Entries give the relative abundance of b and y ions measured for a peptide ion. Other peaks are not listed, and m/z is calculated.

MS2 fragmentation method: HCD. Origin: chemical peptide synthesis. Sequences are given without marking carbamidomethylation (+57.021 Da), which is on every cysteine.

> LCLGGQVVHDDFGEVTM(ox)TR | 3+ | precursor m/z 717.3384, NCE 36
175.119 [17][y1] 212.105 [25][y3++] 274.122 [100][b2] 276.167 [5][y2] 405.195 [4][y7++]
524.250 [11][y4] 623.318 [9][y5] 662.285 [40][y11++] 711.820 [8][y12++] 761.354 [9][y13++]
809.382 [17][y7] 882.404 [17][y16++] 938.947 [9][y17++] 956.451 [15][y8] 1071.478 [15][y9]
1186.505 [19][y10] 1323.563 [28][y11] 1422.632 [10][y12]

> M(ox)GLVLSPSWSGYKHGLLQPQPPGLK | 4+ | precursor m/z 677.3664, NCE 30
147.113 [14][y1] 205.064 [37][b2] 318.148 [71][b3] 368.721 [23][y7++] 414.271 [12][y4]
417.217 [19][b4] 511.324 [100][y5] 530.301 [14][b5] 617.333 [5][b6] 642.875 [5][y12++]
697.378 [17][y19+++] 726.388 [6][y20+++] 736.435 [82][y7] 816.965 [6][y15++] 860.481 [27][y16++]
953.520 [26][y17++] 997.036 [6][y18++] 1045.563 [18][y19++] 1147.683 [6][y11]

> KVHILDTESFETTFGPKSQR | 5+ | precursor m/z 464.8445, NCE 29
175.119 [21][y1] 303.178 [4][y2] 308.182 [7][y5++] 336.693 [25][y6++] 353.716 [5][b6++]
365.230 [6][b3] 390.210 [12][y3] 404.240 [23][b7++] 410.227 [37][y7++] 433.223 [4][y11+++]
460.751 [47][y8++] 468.761 [23][b8++] 478.314 [7][b4] 511.275 [100][y9++] 512.277 [44][b9++]
575.796 [71][y10++] 591.398 [4][b5] 615.357 [15][y5] 649.330 [13][y11++] 650.333 [5][b11++]
672.379 [26][y6] 692.846 [6][y12++] 706.425 [8][b6] 819.447 [9][y7] 936.515 [5][b8]

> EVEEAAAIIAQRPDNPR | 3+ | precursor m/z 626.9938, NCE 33
175.119 [19][y1] 229.118 [19][b2] 272.172 [7][y2] 358.161 [7][b3] 377.701 [2][y6++]
386.215 [38][y3] 441.731 [3][y7++] 477.249 [14][y8++] 533.791 [30][y9++] 590.333 [40][y10++]
598.294 [10][y5] 625.852 [70][y11++] 661.370 [100][y12++] 696.889 [99][y13++] 761.410 [64][y14++]
825.932 [100][y15++] 875.466 [4][y16++]

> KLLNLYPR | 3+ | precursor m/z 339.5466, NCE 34
136.589 [3][y2++] 175.119 [86][y1] 218.121 [1][y3++] 242.186 [11][b2] 272.172 [100][y2]
355.270 [12][b3] 373.234 [1][b6++] 435.235 [9][y3] 469.313 [7][b4] 548.319 [2][y4]
582.397 [7][b5] 662.362 [2][y5] 775.446 [1][y6]

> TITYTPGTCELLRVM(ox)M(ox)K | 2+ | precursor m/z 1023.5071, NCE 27
215.139 [24][b2] 294.148 [8][y2] 316.187 [31][b3] 441.184 [10][y3] 479.250 [9][b4]
580.298 [19][b5] 696.353 [8][y5] 733.862 [76][y12++] 734.372 [46][b7] 784.386 [26][y13++]
865.917 [19][y14++] 916.441 [44][y15++] 922.521 [4][y7] 1051.564 [3][y8] 1211.594 [6][y9]
1466.716 [100][y12] 1506.762 [4][b13] 1567.764 [17][y13] 1605.830 [7][b14] 1831.875 [4][y15]

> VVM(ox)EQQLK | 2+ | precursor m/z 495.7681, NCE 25
147.113 [12][y1] 199.144 [30][b2] 260.197 [23][y2] 346.180 [9][b3] 388.255 [2][y3]
396.700 [25][y6++] 446.234 [31][y7++] 516.314 [5][y4] 645.357 [22][y5] 792.392 [100][y6]
844.423 [4][b7] 891.460 [12][y7]

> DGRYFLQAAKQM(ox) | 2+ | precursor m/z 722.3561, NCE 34
166.053 [36][y1] 173.056 [2][b2] 294.112 [70][y2] 329.157 [23][b3] 376.690 [8][b6++]
422.207 [59][y3] 440.719 [27][b7++] 476.238 [23][b8++] 476.750 [8][y8++] 493.244 [26][y4]
511.756 [3][b9++] 564.281 [17][y5] 575.804 [5][b10++] 639.289 [25][b5] 639.833 [89][b11++]
664.843 [24][y11++] 692.340 [6][y6] 752.373 [37][b6] 805.424 [4][y7] 880.431 [55][b7]
951.468 [60][b8] 952.492 [18][y8] 1022.505 [100][b9] 1115.555 [2][y9] 1150.600 [94][b10]
1278.659 [3][b11]

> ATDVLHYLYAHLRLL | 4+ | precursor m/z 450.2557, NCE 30
132.102 [4][y1] 173.092 [19][b2] 245.186 [1][y2] 288.119 [2][b3] 326.219 [44][y5++]
361.737 [14][y6++] 401.287 [17][y3] 433.584 [58][y10+++] 443.269 [16][y7++] 471.278 [43][y11+++]
499.811 [13][y8++] 504.301 [23][y12+++] 514.371 [56][y4] 542.644 [72][y13+++] 576.326 [48][y14+++]
581.343 [51][y9++] 649.872 [100][y10++] 651.430 [47][y5] 706.414 [44][y11++] 722.467 [32][y6]
755.948 [11][y12++] 813.462 [8][y13++] 885.531 [30][y7] 998.615 [24][y8] 1076.541 [5][b9]
1161.678 [23][y9]

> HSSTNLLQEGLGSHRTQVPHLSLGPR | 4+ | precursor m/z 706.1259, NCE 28
175.119 [22][y1] 225.098 [37][b2] 320.656 [25][b6++] 377.198 [26][b7++] 390.230 [11][y7++]
438.756 [37][y8++] 505.749 [12][b9++] 527.221 [32][b5] 529.309 [31][y5] 547.969 [12][y15+++]
604.671 [30][y17+++] 616.310 [43][b17+++] 640.305 [100][b6] 642.393 [18][y6] 647.685 [11][y18+++]
649.333 [86][b18+++] 690.371 [38][y19+++] 727.370 [14][b20+++] 728.066 [31][y20+++] 753.389 [42][b7]
792.940 [26][y14++] 821.450 [67][y15++] 866.468 [48][y24+++] 876.505 [34][y8] 881.448 [21][b8]
895.479 [58][y25+++] 906.503 [80][y17++] 971.024 [80][y18++] 973.496 [50][b18++] 1010.490 [20][b9]
1035.054 [61][y19++] 1067.512 [31][b10]

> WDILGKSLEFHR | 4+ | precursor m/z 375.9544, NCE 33
156.593 [18][y2++] 175.119 [67][y1] 230.127 [21][y3++] 294.648 [3][y4++] 302.114 [13][b2]
306.171 [1][y7+++] 312.178 [58][y2] 325.179 [3][y8+++] 351.190 [6][y5++] 362.873 [2][y9+++]
394.706 [11][y6++] 415.198 [1][b3] 458.754 [13][y7++] 459.246 [76][y3] 487.264 [28][y8++]
543.806 [18][y9++] 585.303 [1][b5] 588.289 [67][y4] 701.373 [37][y5] 788.405 [100][y6]
800.430 [1][b7] 916.500 [4][y7] 973.521 [7][y8]

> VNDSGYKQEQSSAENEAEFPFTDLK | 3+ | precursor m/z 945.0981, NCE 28
147.113 [12][y1] 214.119 [16][b2] 260.197 [14][y2] 329.146 [11][b3] 375.224 [8][y3]
416.178 [8][b4] 476.271 [13][y4] 511.233 [6][b9++] 636.262 [10][b6] 720.393 [100][y6]
819.356 [6][b15++] 867.461 [47][y7] 883.877 [9][b16++] 892.416 [10][b8] 919.395 [7][b17++]
996.504 [34][y8] 1021.458 [18][b9] 1067.541 [59][y9] 1149.517 [20][b10] 1196.583 [19][y10]
1310.588 [26][y23++] 1310.626 [26][y11] 1323.581 [6][b12] 1439.669 [9][y12] 1523.661 [9][b14]

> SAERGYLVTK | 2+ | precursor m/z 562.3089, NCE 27
147.113 [45][y1] 159.076 [3][b2] 248.160 [100][y2] 288.119 [1][b3] 332.656 [1][b6++]
347.229 [15][y3] 389.198 [7][b7++] 418.753 [11][y7++] 438.732 [5][b8++] 444.220 [4][b4]
460.313 [4][y4] 483.274 [2][y8++] 489.256 [14][b9++] 501.242 [1][b5] 518.793 [1][y9++]
623.376 [1][y5] 664.305 [10][b6] 680.398 [4][y6] 777.389 [41][b7] 836.499 [1][y7]
876.457 [92][b8] 965.541 [1][y8] 977.505 [36][b9]

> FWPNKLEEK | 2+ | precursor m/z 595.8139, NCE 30
147.113 [10][y1] 276.155 [5][y2] 334.155 [27][b2] 405.198 [2][y3] 429.240 [30][y7++]
518.282 [1][y4] 522.280 [9][y8++] 646.377 [2][y5] 760.420 [2][y6] 857.473 [100][y7]
915.472 [2][b7]